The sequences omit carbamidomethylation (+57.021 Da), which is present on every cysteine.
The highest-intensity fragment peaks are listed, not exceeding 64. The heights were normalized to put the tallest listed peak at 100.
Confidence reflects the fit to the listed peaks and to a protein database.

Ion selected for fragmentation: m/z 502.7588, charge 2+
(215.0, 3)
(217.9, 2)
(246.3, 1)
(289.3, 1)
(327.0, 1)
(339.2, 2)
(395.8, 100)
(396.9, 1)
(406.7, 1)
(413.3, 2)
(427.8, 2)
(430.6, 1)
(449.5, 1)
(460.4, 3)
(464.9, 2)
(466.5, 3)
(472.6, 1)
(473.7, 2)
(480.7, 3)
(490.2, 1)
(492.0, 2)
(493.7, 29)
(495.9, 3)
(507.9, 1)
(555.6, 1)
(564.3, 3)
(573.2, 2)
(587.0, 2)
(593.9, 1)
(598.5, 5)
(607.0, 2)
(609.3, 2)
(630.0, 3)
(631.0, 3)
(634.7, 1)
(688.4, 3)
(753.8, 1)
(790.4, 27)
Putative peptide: LTPEQAAM[Oxidation]K (prob. 70%)
Neutral mass: 1003.503 Da
What each peak is:
(215.0, 3) (b2+)
(217.9, 2) (none)
(246.3, 1) (none)
(289.3, 1) (none)
(327.0, 1) (none)
(339.2, 2) (none)
(395.8, 100) (y7++)
(396.9, 1) (none)
(406.7, 1) (none)
(413.3, 2) (a4+)
(427.8, 2) (none)
(430.6, 1) (none)
(449.5, 1) (none)
(460.4, 3) (none)
(464.9, 2) (none)
(466.5, 3) (none)
(472.6, 1) (none)
(473.7, 2) (none)
(480.7, 3) (none)
(490.2, 1) (none)
(492.0, 2) (none)
(493.7, 29) (prec-H2O++)
(495.9, 3) (none)
(507.9, 1) (none)
(555.6, 1) (none)
(564.3, 3) (y5+)
(573.2, 2) (none)
(587.0, 2) (none)
(593.9, 1) (none)
(598.5, 5) (none)
(607.0, 2) (none)
(609.3, 2) (none)
(630.0, 3) (none)
(631.0, 3) (none)
(634.7, 1) (none)
(688.4, 3) (none)
(753.8, 1) (none)
(790.4, 27) (y7+)

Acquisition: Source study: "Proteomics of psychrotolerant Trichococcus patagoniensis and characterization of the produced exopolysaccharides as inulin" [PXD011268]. The sample was sourced from Trichococcus patagoniensis. Sample conditions: strain: DSM 18806T; material: cells; treatment: growth at 30 °C; extract: French press lysate, in-gel tryptic digest; fraction: gel slice c. Enzyme: trypsin. Instrument: LTQ Orbitrap (fragmentation by CID). The fragment scans are low resolution (about ±0.5 m/z).